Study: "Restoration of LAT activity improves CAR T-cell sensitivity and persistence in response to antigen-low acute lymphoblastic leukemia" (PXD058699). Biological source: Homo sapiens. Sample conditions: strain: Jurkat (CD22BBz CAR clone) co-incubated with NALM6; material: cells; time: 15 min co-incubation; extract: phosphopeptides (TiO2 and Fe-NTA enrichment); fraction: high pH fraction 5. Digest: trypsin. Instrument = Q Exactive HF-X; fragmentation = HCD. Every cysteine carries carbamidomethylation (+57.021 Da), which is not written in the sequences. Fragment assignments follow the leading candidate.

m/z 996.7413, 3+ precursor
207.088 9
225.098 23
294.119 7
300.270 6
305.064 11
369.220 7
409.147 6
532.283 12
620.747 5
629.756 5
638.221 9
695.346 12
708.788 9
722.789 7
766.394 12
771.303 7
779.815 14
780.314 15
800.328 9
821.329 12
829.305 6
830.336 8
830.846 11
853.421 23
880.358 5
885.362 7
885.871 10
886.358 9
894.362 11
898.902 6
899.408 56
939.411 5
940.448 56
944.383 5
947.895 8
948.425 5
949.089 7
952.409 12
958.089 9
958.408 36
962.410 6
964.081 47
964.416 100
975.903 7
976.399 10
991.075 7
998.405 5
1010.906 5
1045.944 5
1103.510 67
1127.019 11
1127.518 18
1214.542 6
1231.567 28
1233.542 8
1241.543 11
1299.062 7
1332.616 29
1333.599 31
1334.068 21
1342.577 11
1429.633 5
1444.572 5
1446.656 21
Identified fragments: {"369.220": "y3 +TSR(+6.02)", "532.283": "y4 +Y", "695.346": "y5 +Y", "853.421": "y7 +SA", "940.448": "y8 +S", "1103.510": "y9 +Y", "1231.567": "y10 +Q", "1332.616": "y11 +T", "1446.656": "y12 +N", "1045.944": "y17++", "1127.019": "y18++ +R(+6.02)", "1241.543": "y20++ +ND", "1299.062": "y21++ +D", "1342.577": "y22++ +S", "305.064": "b2 +S(+79.97)H", "1214.542": "y10-NH3", "1429.633": "y12-NH3", "1334.068": "y22-NH3++", "207.088": "b2-H3PO4", "294.119": "b3-H3PO4", "409.147": "b4-H3PO4", "638.221": "b6-H3PO4", "800.328": "b7-H3PO4", "629.756": "b11-H3PO4++", "1444.572": "b12-H3PO4", "722.789": "b12-H3PO4++", "779.815": "b13-H3PO4++", "830.336": "b14-H3PO4++", "894.362": "b15-H3PO4++", "975.903": "b16-H3PO4++", "964.081": "precursor-H3PO4+++", "991.075": "precursor-NH3+++", "225.098": "internal HS", "780.314": "b13-H3PO4++ M+1", "964.416": "precursor-H3PO4+++ M+1", "976.399": "b16-H3PO4++ M+1", "1127.518": "y18++ M+1"}
Matches:
1. S(+79.97)HSDNDR(+6.02)PNCSWNTQYSSAYYTSR(+6.02), 0.65
2. SHS(+79.97)DNDR(+6.02)PNCSWNTQYSSAYYTSR(+6.02), 0.35
These differ only in where the modification sits.
Precursor neutral mass: 2987.202 Da